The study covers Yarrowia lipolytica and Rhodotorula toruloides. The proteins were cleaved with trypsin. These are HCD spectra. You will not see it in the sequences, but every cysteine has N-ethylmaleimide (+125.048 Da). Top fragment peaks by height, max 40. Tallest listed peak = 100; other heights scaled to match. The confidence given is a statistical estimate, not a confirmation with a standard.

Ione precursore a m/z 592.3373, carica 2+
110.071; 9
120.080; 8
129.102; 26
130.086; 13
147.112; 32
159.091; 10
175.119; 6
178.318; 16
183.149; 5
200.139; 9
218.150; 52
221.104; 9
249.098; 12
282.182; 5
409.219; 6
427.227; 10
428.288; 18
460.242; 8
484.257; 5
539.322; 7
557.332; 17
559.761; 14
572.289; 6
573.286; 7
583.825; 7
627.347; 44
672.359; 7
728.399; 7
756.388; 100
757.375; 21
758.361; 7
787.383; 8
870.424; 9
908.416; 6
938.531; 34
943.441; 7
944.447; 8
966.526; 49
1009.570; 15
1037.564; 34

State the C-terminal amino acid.
Residue: lysine (K).

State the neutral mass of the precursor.
Evaluating 2 × (m/z − 1.00728) gives 1182.660 Da.

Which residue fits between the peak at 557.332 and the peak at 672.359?
Difference 115.027, in line with aspartate (D) (residue mass 115.027).

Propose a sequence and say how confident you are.
RLLEDEPIAK (confidence 0.99)

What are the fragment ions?
129.102 -> y1-H2O, 130.086 -> y1-NH3, 147.112 -> y1, 200.139 -> y2-H2O, 218.150 -> y2, 282.182 -> internal PIA, 427.227 -> b7^2, 428.288 -> y4, 539.322 -> y5-H2O, 557.332 -> y5, 583.825 -> prec-NH3^2, 627.347 -> b5, 672.359 -> y6, 728.399 -> a6, 756.388 -> b6, 938.531 -> a8, 966.526 -> b8, 1009.570 -> y9-H2O, 1037.564 -> b9

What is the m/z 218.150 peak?
The ion y2 gives the peak at m/z 218.150; it corresponds to the last 2 residues (AK), charge 1+.